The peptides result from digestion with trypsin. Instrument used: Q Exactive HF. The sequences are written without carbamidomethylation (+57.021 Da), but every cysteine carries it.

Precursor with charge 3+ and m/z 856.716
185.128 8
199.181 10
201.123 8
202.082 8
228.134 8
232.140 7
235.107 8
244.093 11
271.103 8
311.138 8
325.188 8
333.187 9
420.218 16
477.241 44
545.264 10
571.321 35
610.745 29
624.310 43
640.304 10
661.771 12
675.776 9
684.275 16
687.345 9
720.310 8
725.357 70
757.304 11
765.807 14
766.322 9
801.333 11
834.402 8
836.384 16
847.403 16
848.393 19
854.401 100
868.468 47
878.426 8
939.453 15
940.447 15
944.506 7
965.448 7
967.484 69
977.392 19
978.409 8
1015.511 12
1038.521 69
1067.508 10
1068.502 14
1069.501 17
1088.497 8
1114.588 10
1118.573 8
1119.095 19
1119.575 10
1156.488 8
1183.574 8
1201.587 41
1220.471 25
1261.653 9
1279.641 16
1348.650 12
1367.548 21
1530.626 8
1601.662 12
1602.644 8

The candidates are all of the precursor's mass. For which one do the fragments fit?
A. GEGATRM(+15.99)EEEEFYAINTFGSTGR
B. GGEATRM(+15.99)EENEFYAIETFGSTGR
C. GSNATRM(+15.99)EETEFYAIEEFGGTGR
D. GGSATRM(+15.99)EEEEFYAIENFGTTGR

Answer B: GGEATRM(+15.99)EENEFYAIETFGSTGR.

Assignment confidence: 99%
Peak identities: 854.401 [y8+], 725.357 [y7+], 967.484 [y9+], 1038.521 [y10+], 477.241 [y5+], 624.310 [y6+], 1201.587 [y11+], 610.745 [b11++], 1220.471 [b11+], 1367.548 [b12+], 977.392 [b9+], 420.218 [y4+], 836.384 [y8-H2O+], 684.275 [b12++], 765.807 [b13++], 1348.650 [y12+], 1601.662 [b14+], 244.093 [b3+], 757.304 [b13-NH3++], 801.333 [b14++], 333.187 [y3+], 1530.626 [b13+], 1156.488 [b11-CH4SO+], 1183.574 [y11-H2O+], 311.138 [int FY], 185.128 [int AI], 235.107 [int YA], 232.140 [y2+]